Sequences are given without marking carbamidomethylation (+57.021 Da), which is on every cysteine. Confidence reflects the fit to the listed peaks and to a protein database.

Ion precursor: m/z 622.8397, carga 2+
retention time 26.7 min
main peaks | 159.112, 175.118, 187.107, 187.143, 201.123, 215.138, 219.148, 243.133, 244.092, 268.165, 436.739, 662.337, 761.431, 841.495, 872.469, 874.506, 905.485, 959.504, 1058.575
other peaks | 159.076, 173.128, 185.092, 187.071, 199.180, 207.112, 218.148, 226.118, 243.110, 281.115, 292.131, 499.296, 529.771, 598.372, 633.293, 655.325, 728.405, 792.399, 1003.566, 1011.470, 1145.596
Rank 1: VSVSPLSLEDAK
Reliability: confident, 99%
Modified residues: none
Molecular formula: C54H93N13O20
Error: -0.9 ppm
Share of listed intensity explained: 39%
Bonds covered: 6 of 11
Neutral mass: 1243.665 Da
Order taken from the database: P5-L6, S7-D10, A11-K12
Labelled peaks:
* 159.112 = a_2+
* 187.107 = b_2+
* 201.123 = y_2-NH3+
* 218.148 = y_2+
* 268.165 = b_3-H2O+
* 436.739 = y_8++
* 655.325 = internal PLSLED
* 662.337 = y_6+
* 872.469 = y_8+
* 959.504 = y_9+
* 1058.575 = y_10+
* 1145.596 = y_11+

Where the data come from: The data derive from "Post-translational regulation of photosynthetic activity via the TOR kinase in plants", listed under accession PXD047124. Sampled organism(s): Nicotiana benthamiana. Experimental condition: material: leaf; treatment: biotin labelling; time: 30 min; extract: streptavidin enrichment of biotinylated proteins. Enzyme used for proteolysis: trypsin. Spectra were acquired by HCD fragmentation; the instrument was Q Exactive.